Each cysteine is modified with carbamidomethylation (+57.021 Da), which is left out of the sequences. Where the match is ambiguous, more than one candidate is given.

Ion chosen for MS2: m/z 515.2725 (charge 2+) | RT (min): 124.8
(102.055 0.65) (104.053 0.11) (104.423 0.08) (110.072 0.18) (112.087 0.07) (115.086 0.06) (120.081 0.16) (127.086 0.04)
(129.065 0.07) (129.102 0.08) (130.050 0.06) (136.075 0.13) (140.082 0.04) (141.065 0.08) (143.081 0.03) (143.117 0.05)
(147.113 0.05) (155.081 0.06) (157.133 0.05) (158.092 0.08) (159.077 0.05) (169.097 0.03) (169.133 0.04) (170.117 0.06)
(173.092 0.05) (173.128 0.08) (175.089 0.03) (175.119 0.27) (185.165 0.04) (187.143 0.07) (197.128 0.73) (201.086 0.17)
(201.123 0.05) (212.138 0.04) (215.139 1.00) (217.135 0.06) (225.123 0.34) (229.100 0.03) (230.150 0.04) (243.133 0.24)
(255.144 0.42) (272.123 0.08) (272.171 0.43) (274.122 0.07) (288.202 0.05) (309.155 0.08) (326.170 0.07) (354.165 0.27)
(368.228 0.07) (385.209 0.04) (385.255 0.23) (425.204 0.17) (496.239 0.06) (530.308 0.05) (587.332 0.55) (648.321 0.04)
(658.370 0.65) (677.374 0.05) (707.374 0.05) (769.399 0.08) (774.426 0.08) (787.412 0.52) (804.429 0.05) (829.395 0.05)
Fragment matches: [(102.055, "a1"), (104.053, "immonium M"), (112.087, "immonium R-17"), (115.086, "int(AA-28)"), (143.081, "int(AA)"), (158.092, "y1-17"), (173.092, "int(EA-28)"), (175.119, "y1"), (201.086, "int(EA)"), (215.139, "a2"), (225.123, "b2-18"), (243.133, "b2"), (255.144, "y2-17"), (272.123, "int(EAA)"), (272.171, "y2"), (274.122, "int(AAM)"), (354.165, "b3-18"), (368.228, "y3-17"), (385.209, "y7-18^2"), (385.255, "y3"), (425.204, "b4-18"), (496.239, "b5-18"), (587.332, "y5"), (658.370, "y6"), (769.399, "y7-18"), (787.412, "y7")]
Hits:
#1 ELEAAMLPR [confident, 99%]
Modified residues: none; Molecular formula: C44H76N12O14S; Precursor mass error: -2.0 ppm; Share of listed intensity explained: 69%; Bond coverage: 6 of 8; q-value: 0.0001; Source protein: Lipoprotein, YaeC family (L490_4343, A0ABR4RLN1); Protein positions: 172-180; Organism: Bordetella bronchiseptica; Observed mass: 1028.530 Da; Order not shown by the fragments: E1-L2, A5-M6

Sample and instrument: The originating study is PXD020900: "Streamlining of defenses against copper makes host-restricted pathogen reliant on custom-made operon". The sample originates from Bordetella bronchiseptica. Sample conditions: material: cells; medium: Stainer-Scholte medium. The peptides come from proteins digested with trypsin. The instrument in this experiment was Q Exactive.